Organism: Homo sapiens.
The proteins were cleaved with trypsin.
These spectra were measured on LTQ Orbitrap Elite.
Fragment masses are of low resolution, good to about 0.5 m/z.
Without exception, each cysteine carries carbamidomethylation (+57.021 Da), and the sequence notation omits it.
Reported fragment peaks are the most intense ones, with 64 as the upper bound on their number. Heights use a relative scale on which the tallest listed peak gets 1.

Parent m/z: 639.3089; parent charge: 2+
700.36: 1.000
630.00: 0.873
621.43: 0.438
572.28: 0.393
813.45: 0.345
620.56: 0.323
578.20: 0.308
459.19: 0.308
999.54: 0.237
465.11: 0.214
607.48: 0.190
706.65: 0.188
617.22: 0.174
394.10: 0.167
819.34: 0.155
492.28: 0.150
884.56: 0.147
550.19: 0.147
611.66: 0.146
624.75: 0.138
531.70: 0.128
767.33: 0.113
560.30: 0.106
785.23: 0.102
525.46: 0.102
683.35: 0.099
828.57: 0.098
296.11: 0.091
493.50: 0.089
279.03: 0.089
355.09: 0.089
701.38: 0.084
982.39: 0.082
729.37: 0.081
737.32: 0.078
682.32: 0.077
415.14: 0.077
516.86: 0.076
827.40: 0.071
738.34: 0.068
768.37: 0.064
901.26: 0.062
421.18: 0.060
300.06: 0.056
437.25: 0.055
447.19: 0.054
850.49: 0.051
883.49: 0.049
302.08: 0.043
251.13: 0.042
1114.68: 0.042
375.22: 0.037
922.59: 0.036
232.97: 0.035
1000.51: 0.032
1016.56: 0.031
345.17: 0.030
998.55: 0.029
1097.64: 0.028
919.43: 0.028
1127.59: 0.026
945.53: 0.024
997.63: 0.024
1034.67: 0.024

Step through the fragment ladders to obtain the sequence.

The precursor at m/z 639.3089 with charge 2+ has a neutral mass of 1276.603 Da.

For the y series, read from the C-terminus and start from water plus a proton (19.018):
y2 296.11: +277.09 = a gap that could be N + Y
y3 459.19: +163.08 = Y
y4 572.28: +113.09 = L/I
y5 700.36: +128.08 = K/Q
y6 813.45: +113.09 = L/I
y7 884.56: +71.11 = A
y8 999.54: +114.98 = D
Remainder from the last y ion to MH+: 278.07 = a gap that could be D + Y, or F + M, or M + M(+15.99)

b ions, from the N-terminus, starting at a proton (1.007):
b2 279.03: +278.02 = a gap that could be D + Y, or F + M, or M + M(+15.99)
b3 394.10: +115.07 = D
b4 465.11: +71.01 = A
b5 578.20: +113.09 = L/I
b7 819.34: +241.14 = a gap that could be K/Q + L/I
b8 982.39: +163.05 = Y
From the end of the b ladder to the whole peptide (MH+, less water): 277.21 = a gap that could be N + Y

Result: [gap 278.02]DAL(K/Q)LY[gap 277.09], incomplete where a mass is shown. I and L are not distinguished.

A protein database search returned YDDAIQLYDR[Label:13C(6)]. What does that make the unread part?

YD weighs 278.090, for the gap of 278.02.
DR[Label:13C(6)] weighs 277.148, for the gap of 277.09.
The whole peptide comes to 1276.603 Da, against 1276.603 measured.

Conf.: 99%
Ion assignments: y2 296.11, y3 459.19, y4 572.28, y5 700.36, y6 813.45, y7 884.56, y8 999.54, b2 279.03, b3 394.10, b4 465.11, b5 578.20, b7 819.34, b8 982.39, y5-H2O 682.32, y5-NH3 683.35, b4-H2O 447.19, b5-H2O 560.30, a2 251.13, a4 437.25, a5 550.19, precursor-H2O++ 630.00, y5 M+1 701.38, y8 M+1 1000.51